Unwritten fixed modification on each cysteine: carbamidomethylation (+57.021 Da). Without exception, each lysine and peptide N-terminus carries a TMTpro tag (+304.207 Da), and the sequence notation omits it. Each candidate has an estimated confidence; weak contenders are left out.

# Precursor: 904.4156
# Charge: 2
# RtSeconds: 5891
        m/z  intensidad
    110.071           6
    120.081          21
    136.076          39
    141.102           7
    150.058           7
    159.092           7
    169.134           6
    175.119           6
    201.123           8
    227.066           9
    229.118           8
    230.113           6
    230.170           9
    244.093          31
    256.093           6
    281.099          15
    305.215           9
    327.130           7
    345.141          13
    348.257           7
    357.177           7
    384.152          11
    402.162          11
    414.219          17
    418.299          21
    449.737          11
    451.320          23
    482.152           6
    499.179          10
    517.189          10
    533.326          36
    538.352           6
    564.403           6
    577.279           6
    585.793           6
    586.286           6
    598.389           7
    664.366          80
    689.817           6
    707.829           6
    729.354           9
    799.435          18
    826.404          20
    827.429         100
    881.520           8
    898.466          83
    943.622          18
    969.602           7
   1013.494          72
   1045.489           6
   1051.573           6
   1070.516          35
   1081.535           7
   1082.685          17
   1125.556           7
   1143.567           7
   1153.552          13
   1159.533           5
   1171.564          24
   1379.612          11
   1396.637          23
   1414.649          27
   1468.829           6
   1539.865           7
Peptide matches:
- IDMYADGTQDLMM (near certain, 99%)
Modified residues: only the fixed ones
Molecular formula: C70[13C]7H123N15[15N]2O26S3
Calculated monoisotopic mass: 1806.8163 Da
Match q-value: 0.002
Observed mass: 1806.817 Da
Specificity: one end was not made by the enzyme
Order taken from the database: Q9-D10
Interpreted peaks: 827.429 b4, 898.466 b5, 664.366 b3, 1013.494 b6, 136.076 Imm-Y, 533.326 b2, 1070.516 b7, 244.093 internal QD, 1414.649 b10, 1171.564 b8, 1396.637 b10-H2O, 418.299 b1, 799.435 a4, 281.099 y2, 1153.552 b8-H2O, 345.141 internal TQD, 402.162 internal DGTQ, 305.215 tag ion, 229.118 internal DL, 201.123 internal DL-CO, 327.130 internal TQD-H2O, 1143.567 a8, 357.177 internal QDL, 150.058 y1, 230.113 internal TQ

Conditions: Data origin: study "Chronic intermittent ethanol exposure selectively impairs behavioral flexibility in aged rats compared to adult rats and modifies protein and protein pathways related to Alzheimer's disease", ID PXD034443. Organism(s): Rattus norvegicus. Sample conditions: material: hippocampus; time: young adult (8 weeks old at start); tmt mix: ethanol gavage and water gavage rats; fraction: 17. For digestion, trypsin was used. Acquisition instrument: Q Exactive HF.